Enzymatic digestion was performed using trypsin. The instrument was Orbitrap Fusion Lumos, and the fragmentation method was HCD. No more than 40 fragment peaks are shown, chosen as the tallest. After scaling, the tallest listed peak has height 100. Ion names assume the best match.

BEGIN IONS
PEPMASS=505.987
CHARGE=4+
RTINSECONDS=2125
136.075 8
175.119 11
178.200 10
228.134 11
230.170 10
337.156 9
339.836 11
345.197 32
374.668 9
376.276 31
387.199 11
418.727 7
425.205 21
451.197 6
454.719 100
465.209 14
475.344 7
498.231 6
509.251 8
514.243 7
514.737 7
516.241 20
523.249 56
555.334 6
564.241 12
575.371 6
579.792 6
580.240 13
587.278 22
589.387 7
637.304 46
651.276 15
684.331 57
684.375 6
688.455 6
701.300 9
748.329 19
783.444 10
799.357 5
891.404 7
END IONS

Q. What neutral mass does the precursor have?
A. Subtract 1.00728 from the m/z and multiply the result by 4: 2019.919 Da.

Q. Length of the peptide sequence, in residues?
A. 14 amino acid residues.

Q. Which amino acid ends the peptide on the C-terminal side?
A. It is arginine (R).

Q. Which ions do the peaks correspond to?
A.
175.119  y1 +R
451.197  y3 +M[Oxidation]E
580.240  y4 +E
651.276  y5 +A
748.329  y6 +P
374.668  y6++
345.197  b1 +[TMT6plex]-D
454.719  b5++
523.249  b6++ +H
579.792  b7++ +L
637.304  b8++ +D
425.205  b8+++
387.199  y3-CH4SO
516.241  y4-CH4SO
587.278  y5-CH4SO
684.331  y6-CH4SO
799.357  y7-CH4SO
891.404  b5-NH3
514.243  b6-H2O++
514.737  b6-NH3++
564.241  ERYD internal
136.075  immonium Y
230.170  intact tag

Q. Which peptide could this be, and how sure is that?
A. [TMT6plex]-DERYDHLDPAEM[Oxidation]ER, 99%

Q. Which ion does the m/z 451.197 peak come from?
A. Ion: y3. m/z: 451.197. Corresponds to the last 3 residues (MER), charge 1+.

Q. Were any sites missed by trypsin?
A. Uncut after R3; total 1.